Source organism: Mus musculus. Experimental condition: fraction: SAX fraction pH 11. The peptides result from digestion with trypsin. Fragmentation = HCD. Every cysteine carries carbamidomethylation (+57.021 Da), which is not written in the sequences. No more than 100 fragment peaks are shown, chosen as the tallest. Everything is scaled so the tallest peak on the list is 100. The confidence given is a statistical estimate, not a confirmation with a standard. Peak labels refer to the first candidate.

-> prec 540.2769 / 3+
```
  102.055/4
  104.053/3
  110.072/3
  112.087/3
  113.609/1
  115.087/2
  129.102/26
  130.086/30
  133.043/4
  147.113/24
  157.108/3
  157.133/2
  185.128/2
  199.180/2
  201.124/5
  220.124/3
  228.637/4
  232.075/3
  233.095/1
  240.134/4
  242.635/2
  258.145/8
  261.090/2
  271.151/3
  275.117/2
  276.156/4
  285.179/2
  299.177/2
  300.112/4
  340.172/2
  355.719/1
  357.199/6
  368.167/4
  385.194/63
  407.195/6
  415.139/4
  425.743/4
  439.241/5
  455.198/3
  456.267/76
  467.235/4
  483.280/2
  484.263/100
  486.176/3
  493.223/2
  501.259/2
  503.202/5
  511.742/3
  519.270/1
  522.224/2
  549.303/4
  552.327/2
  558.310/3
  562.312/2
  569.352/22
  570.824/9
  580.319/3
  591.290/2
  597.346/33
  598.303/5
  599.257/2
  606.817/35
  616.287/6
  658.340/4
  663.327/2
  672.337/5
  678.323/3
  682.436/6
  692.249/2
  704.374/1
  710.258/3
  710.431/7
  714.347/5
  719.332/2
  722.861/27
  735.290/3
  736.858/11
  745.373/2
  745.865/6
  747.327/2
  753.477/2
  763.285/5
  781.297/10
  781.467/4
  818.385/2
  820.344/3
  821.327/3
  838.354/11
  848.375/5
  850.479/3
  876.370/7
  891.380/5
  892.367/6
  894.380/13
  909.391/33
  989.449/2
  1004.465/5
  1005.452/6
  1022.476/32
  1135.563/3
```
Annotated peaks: y1 +K at 147.113, y2 +E at 276.156, y3 +M at 407.195, y4 +D at 522.224, y5 +R at 678.323, y6 +C at 838.354, y7 +A at 909.391, y7^2 at 455.198, y8 +L at 1022.476, y8^2 at 511.742, y9 +I at 1135.563, b3 +RGG at 271.151, b4 +N at 385.194, b5 +V at 484.263, b5^2 at 242.635, b6 +I at 597.346, b6^2 at 299.177, b7 +L at 710.431, b7^2 at 355.719, b8 +A at 781.467, b10^2 +CR at 549.303, b11^2 +D at 606.817, b12^2 +M at 672.337, b13^2 +E at 736.858, y1-H2O at 129.102, y1-NH3 at 130.086, y2-H2O at 258.145, y6-H2O at 820.344, y6-NH3 at 821.327, y7-H2O at 891.380, y7-NH3 at 892.367, y8-H2O at 1004.465, y8-NH3 at 1005.452, y13-H2O^2 at 722.861, b4-NH3 at 368.167, b5-NH3 at 467.235, b6-NH3 at 580.319, b11-NH3^2 at 598.303, b12-H2O^2 at 663.327, a4 at 357.199, a5 at 456.267, a6 at 569.352, a7 at 682.436, a8 at 753.477, int(LA-CO) at 157.133, int(LA) at 185.128, int(AC) at 232.075, int(ME-CO) at 233.095, int(ME) at 261.090, int(LACR) at 501.259, int(ACRD) at 503.202, immonium E at 102.055, immonium M at 104.053, immonium R-NH3 at 112.087, immonium C(cam) at 133.043
Interpretation: RGGNVILACRDMEK
P(correct): 99%
Elemental formula: C65H115N23O21S2; Bonds covered: 11 of 13